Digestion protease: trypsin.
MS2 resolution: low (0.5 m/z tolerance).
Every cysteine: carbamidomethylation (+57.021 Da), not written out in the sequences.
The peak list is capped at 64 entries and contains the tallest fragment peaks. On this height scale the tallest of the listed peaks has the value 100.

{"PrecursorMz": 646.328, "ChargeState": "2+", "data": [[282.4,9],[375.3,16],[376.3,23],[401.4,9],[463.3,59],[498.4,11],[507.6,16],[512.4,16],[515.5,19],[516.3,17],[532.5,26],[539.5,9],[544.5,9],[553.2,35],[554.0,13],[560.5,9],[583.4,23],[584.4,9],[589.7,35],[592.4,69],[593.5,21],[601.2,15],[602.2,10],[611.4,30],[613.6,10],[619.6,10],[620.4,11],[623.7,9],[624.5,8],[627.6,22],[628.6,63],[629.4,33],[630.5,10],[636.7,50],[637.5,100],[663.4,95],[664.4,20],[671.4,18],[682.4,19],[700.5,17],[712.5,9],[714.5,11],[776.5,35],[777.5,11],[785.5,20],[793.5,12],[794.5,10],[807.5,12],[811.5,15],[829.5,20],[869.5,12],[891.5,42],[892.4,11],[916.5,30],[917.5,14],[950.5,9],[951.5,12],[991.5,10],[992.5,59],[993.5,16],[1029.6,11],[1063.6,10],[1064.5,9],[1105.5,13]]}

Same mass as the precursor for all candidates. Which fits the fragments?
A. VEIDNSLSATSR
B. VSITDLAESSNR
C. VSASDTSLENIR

The peptide is VSITDLAESSNR (B).

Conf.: 99%
What each peak is: 376.3 is y3+, 401.4 is b4+, 463.3 is y4+, 498.4 is b5-H2O+, 516.3 is b5+, 553.2 is y10++, 592.4 is y5+, 593.5 is y5+ isotope, 611.4 is b6-H2O+, 637.5 is prec-H2O++, 663.4 is y6+, 664.4 is y6+ isotope, 682.4 is b7-H2O+, 700.5 is b7+, 776.5 is y7+, 777.5 is y7+ isotope, 811.5 is b8-H2O+, 829.5 is b8+, 891.5 is y8+, 892.4 is y8+ isotope, 916.5 is b9+, 917.5 is b9+ isotope, 992.5 is y9+, 993.5 is y9+ isotope, 1105.5 is y10+